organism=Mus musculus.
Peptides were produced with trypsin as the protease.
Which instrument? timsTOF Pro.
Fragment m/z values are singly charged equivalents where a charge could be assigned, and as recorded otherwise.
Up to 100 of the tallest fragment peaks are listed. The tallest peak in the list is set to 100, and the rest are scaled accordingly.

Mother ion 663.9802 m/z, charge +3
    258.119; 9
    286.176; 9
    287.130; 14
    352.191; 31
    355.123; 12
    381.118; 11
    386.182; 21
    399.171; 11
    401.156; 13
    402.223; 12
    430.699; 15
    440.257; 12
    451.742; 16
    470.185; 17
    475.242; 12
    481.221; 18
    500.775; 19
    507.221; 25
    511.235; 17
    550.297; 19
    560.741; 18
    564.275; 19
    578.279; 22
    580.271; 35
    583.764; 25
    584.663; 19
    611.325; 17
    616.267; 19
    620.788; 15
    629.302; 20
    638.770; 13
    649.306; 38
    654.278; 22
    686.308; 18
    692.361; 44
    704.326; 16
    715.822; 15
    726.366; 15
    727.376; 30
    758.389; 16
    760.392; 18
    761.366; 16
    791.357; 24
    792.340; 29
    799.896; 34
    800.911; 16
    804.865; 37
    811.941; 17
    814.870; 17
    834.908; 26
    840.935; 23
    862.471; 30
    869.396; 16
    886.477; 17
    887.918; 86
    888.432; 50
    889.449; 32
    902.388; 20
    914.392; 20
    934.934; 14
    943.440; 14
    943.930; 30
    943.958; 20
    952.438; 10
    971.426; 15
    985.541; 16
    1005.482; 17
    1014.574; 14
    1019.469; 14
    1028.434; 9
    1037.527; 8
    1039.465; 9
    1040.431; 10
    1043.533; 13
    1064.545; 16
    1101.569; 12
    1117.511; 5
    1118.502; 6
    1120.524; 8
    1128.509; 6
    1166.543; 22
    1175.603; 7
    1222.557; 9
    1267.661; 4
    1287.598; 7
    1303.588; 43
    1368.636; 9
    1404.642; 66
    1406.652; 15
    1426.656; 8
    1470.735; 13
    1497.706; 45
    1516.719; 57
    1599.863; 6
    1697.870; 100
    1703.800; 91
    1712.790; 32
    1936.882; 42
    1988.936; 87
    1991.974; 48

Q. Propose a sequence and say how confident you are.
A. SQAWLTHFLDHFNDMK - 0.99

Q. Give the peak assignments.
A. b3 (287.130); int QAW (386.182); y4 (507.221); y9++ (583.764); y6 (791.357); y14++ (887.918); y15-NH3++ (943.440); y8 (1019.469); y9 (1166.543); y10 (1303.588); y11 (1404.642); y13 (1703.800); b14 (1712.790)

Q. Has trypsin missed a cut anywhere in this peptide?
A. No missed cleavages.

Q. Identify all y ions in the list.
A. y4, y6, y8, y9, y10, y11, y13 and y14.

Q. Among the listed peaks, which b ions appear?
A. b3 and b14.

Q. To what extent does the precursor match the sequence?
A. The theoretical value, m/z 663.9807, yields a relative error of -0.8 ppm.